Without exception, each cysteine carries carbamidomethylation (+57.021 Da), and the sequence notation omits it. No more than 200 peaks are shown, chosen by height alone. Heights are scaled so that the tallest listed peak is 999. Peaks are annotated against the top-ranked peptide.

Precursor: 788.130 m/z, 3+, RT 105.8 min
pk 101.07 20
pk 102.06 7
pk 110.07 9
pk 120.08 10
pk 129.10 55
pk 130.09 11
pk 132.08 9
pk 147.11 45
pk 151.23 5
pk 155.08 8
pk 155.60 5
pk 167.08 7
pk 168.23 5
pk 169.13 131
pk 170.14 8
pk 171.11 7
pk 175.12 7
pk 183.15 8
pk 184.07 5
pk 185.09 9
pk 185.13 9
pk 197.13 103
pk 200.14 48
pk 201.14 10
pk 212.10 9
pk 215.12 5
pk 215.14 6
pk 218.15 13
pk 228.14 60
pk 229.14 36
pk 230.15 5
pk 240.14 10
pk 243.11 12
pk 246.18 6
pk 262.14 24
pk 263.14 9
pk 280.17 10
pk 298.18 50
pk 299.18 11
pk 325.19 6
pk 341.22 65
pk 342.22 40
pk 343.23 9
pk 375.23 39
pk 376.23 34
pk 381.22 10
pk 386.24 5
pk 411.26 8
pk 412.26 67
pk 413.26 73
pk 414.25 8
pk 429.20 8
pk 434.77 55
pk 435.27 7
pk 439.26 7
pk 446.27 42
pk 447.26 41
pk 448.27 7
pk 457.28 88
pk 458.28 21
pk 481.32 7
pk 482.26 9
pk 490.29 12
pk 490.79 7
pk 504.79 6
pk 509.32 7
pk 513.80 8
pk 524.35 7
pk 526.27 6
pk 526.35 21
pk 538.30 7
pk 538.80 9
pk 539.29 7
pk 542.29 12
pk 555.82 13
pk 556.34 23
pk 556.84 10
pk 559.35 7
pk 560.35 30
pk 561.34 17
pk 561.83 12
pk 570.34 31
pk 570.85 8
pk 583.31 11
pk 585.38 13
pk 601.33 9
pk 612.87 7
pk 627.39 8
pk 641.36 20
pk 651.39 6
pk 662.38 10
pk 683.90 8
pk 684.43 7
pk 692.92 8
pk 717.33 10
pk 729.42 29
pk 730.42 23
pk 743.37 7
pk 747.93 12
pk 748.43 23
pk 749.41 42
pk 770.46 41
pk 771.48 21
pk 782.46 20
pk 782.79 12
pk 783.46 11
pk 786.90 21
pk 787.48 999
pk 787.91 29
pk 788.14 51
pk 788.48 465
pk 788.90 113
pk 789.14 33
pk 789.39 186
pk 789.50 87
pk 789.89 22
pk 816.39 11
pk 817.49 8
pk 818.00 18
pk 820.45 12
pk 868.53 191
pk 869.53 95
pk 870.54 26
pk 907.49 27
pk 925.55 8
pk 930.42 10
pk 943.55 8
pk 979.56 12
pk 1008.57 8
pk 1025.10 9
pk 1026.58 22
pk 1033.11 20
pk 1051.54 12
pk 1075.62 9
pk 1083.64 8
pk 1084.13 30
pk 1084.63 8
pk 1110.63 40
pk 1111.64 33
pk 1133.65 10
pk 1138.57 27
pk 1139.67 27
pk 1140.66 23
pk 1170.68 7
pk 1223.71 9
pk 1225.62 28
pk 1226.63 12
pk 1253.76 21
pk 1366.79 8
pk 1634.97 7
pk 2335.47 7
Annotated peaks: 101.07 = imm. Q | 129.10 = y1-H2O | 130.09 = y1-NH3 | 147.11 = y1 | 167.08 = internal-PS-H2O | 169.13 = a2 | 170.14 = a2 iso1 | 185.09 = internal-PS | 197.13 = b2 | 200.14 = y2-H2O | 201.14 = y2-H2O iso1 | 215.12 = internal-NQ-CO | 215.14 = internal-TI | 218.15 = y2 | 228.14 = internal-IN | 230.15 = internal-TK | 240.14 = internal-PAA | 243.11 = internal-NQ | 280.17 = b3-H2O | 298.18 = b3 | 299.18 = b3 iso1 | 341.22 = internal-IIN | 381.22 = b4-H2O | 386.24 = y8++ | 411.26 = internal-PVTI | 412.26 = internal-PSVK | 434.77 = y9++ | 435.27 = y9++ iso1 | 457.28 = y5 | 458.28 = y5 iso1 | 482.26 = b5-H2O | 490.29 = y10-NH3++ | 490.79 = y10-NH3++ iso1 | 504.79 = b10-H2O++ | 513.80 = b10++ | 524.35 = internal-PVTII | 555.82 = y11++ | 561.34 = b11-H2O++ | 570.34 = b11++ | 583.31 = b6-H2O | 585.38 = y6 | 601.33 = b6 | 683.90 = b13++ | 729.42 = b7 | 730.42 = b7 iso1 | 747.93 = b14++ | 771.48 = y8 | 782.46 = precursor-NH3+++ | 782.79 = precursor-NH3+++ iso1 | 817.49 = y16++ | 868.53 = y9 | 869.53 = y9 iso1 | 870.54 = y9 iso2 | 925.55 = b9 | 979.56 = y10-NH3 | 1008.57 = b10-H2O | 1026.58 = b10 | 1033.11 = y20++ | 1083.64 = y21++ | 1110.63 = y11 | 1111.64 = y11 iso1 | 1139.67 = b11 | 1223.71 = y12 | 1366.79 = b13
Candidate: PVTTTTKPVTIINQPSVKPAAAK (prob. 0.99)
Modifications: none | Chemical formula: C106H184N28O32 | Calculated monoisotopic mass: 2361.3631 Da | Share of listed intensity explained: 35% | Backbone bonds with an ion: 15 of 22 | Protein: Collagen alpha-3(VI) chain (COL6A3, P12111) | Protein positions: 2889-2911 | Protein's organism: Homo sapiens | Observed mass: 2361.368 Da | Residues whose order the peaks leave open: P1-V2, P8-V9, S16-V17, P19-A21

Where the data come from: The sample is from Homo sapiens. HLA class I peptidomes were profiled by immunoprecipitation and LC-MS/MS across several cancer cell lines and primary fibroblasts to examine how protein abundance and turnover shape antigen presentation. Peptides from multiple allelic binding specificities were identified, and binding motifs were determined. Conditions of this sample: material: cells; extract: HLA class I bound peptides (immunoprecipitation); fraction: SCX fraction 2. The method of fragmentation was HCD.